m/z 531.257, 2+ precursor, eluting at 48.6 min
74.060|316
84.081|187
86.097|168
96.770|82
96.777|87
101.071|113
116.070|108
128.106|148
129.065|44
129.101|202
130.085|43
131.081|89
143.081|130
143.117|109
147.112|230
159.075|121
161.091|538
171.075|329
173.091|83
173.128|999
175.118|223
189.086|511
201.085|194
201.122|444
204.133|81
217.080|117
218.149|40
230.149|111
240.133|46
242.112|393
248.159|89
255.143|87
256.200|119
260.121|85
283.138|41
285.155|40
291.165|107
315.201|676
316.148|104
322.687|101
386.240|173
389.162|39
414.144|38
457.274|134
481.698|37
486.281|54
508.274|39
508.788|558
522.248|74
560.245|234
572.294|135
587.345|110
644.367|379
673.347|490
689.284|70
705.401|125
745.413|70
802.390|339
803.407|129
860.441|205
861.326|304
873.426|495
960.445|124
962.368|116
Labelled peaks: 74.060: a1; 84.081: imm K-NH3; 129.101: y1-H2O; 130.085: y1-NH3; 131.081: internal SA-CO; 143.081: internal AA; 147.112: y1; 159.075: internal SA; 161.091: a2; 171.075: b2-H2O; 173.091: internal AE-CO; 189.086: b2; 201.085: internal AE; 201.122: y2-NH3; 217.080: internal TD; 218.149: y2; 240.133: internal AAP; 242.112: b3-H2O; 260.121: b3; 315.201: y3; 386.240: y4; 389.162: b4; 457.274: y5; 522.248: precursor-H2O(2+); 572.294: y6; 673.347: y7; 802.390: y8; 873.426: y9
First choice: TSAETDAAPAK
How sure: 0.99
Bond coverage: 9 of 10
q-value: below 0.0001
Measured neutral mass: 1060.499 Da
Order taken from the database: T1-S2

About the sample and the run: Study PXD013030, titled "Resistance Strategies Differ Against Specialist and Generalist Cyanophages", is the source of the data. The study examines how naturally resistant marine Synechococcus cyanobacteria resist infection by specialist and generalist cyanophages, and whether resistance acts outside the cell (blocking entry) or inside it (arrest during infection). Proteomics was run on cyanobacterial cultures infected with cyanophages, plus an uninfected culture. Recorded for this sample: organism: Synechococcus; treatment: cyanophage infection. Digested with trypsin. MS2 spectra: HCD, acquired on Q Exactive.